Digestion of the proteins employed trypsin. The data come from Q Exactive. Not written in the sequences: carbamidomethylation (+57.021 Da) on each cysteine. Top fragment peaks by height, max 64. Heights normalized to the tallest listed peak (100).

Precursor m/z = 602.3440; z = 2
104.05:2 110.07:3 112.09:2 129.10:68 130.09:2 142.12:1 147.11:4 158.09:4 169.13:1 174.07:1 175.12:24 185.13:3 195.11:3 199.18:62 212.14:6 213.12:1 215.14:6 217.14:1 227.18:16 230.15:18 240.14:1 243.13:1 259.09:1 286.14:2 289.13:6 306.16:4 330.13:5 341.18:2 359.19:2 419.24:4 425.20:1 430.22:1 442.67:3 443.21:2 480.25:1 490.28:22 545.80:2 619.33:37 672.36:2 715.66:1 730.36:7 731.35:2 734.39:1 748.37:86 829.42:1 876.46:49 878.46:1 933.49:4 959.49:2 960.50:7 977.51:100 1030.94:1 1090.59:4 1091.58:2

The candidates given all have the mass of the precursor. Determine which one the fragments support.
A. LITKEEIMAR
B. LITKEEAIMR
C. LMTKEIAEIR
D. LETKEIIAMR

B; LITKEEAIMR.

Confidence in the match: secure, 99%
Identified fragments: 175.12 y1 +R, 306.16 y2 +M, 419.24 y3 +I, 490.28 y4 +A, 619.33 y5 +E, 748.37 y6 +E, 876.46 y7 +K, 977.51 y8 +T, 1090.59 y9 +I, 545.80 y9++, 227.18 b2 +LI, 158.09 y1-NH3, 289.13 y2-NH3, 730.36 y6-H2O, 731.35 y6-NH3, 430.22 y7-NH3++, 959.49 y8-H2O, 480.25 y8-H2O++, 199.18 a2, 185.13 internal AI, 212.14 internal TK-H2O, 215.14 internal IT, 230.15 internal TK, 259.09 internal EE, 330.13 internal EEA, 341.18 internal TKE-H2O, 359.19 internal TKE, 443.21 internal EEAI, 104.05 imm M, 112.09 imm R-NH3